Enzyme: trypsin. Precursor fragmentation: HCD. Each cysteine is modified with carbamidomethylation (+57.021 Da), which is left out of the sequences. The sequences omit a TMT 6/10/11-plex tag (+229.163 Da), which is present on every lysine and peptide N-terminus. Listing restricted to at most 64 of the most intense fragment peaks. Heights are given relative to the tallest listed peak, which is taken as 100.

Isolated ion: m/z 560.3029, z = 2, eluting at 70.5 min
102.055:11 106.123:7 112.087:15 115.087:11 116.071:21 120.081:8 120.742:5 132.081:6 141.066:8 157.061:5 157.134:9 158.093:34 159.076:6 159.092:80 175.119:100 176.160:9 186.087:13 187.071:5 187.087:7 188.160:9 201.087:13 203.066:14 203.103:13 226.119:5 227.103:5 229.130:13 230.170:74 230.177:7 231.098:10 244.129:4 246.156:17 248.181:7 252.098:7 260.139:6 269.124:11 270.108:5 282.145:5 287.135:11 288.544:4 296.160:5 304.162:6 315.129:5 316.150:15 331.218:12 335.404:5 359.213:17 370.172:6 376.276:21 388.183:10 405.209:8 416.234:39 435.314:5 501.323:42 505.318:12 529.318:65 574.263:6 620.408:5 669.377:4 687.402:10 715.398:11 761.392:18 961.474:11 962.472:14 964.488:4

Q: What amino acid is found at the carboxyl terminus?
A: Arginine, R.

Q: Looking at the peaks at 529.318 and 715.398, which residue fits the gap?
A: Gap: 186.080 | Match: tryptophan (W) | Residue mass: 186.079

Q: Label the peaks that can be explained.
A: {"175.12": "y1 +R", "304.16": "y2 +E", "405.21": "y3 +T", "761.39": "y6 +GLW", "359.21": "b1 +E", "416.23": "b2 +G", "529.32": "b3 +L", "715.40": "b4 +W", "158.09": "y1-17", "287.14": "y2-17", "388.18": "y3-17", "574.26": "y4-17", "331.22": "a1", "501.32": "a3", "687.40": "a4", "203.10": "internal-TE-28", "231.10": "internal-TE", "102.06": "imm E", "112.09": "imm R-17", "159.09": "imm W", "230.17": "cleaved tag"}

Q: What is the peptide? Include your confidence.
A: EGLWTER [99%]

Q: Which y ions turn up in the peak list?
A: y1, y2, y3 and y6.